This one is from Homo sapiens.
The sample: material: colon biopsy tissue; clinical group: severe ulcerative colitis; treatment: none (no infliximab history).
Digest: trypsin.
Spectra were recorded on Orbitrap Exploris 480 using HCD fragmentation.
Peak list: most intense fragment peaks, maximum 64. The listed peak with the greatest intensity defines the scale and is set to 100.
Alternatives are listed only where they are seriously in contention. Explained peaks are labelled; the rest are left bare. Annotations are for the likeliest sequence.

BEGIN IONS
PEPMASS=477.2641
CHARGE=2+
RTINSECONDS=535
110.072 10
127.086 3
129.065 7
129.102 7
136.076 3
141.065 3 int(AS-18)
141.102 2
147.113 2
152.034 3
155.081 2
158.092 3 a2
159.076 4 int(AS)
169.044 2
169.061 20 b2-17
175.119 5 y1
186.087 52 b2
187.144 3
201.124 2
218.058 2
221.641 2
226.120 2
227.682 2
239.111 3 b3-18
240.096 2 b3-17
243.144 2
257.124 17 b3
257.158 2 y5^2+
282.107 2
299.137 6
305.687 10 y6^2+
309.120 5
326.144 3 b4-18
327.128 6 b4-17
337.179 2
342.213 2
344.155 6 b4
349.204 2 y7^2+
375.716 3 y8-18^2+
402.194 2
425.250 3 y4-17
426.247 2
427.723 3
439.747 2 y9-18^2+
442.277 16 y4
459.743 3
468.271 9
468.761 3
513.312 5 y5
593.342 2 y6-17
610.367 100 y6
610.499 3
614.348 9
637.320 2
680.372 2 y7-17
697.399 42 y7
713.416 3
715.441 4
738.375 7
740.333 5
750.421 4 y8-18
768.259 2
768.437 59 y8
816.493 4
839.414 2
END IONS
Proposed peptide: GQASPAPAVR [near certain]
Molecular formula: C40H68N14O13
Matched intensity: 73%
Cleavages seen: 6 of 9
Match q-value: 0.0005
Neutral mass: 952.514 Da